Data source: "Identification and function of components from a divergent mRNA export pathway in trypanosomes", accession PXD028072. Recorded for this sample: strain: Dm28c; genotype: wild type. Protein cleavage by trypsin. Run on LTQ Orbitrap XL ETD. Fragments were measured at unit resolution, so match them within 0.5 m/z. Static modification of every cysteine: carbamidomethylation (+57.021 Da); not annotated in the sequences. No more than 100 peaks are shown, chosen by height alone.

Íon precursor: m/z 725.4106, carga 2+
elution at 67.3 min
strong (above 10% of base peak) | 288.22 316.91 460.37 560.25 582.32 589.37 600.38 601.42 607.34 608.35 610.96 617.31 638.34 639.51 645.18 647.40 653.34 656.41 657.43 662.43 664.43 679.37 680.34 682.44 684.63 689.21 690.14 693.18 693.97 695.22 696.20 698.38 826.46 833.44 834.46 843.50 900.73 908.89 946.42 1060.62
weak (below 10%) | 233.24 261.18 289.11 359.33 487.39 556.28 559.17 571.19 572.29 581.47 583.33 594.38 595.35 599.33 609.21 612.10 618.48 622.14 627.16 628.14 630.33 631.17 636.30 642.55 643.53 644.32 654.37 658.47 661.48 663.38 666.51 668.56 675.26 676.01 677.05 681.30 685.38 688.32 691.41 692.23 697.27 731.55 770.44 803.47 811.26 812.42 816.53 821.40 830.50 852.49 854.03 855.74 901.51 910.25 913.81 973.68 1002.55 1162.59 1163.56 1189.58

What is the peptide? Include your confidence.
FLENLLIM[+15.9949]TAIR
Estimated probability: 99%

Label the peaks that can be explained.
[(233.24, "a2"), (261.18, "b2"), (288.22, "y2"), (359.33, "y3"), (460.37, "y4"), (589.37, "a5"), (595.35, "y10++"), (599.33, "b5-H2O"), (600.38, "b5-NH3"), (607.34, "y5"), (608.35, "y5 isotope"), (617.31, "b5"), (618.48, "b5 isotope"), (826.46, "b7-NH3"), (833.44, "y7"), (834.46, "y7 isotope"), (843.50, "b7"), (1060.62, "y9"), (1162.59, "b10"), (1189.58, "y10")]

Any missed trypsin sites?
None present.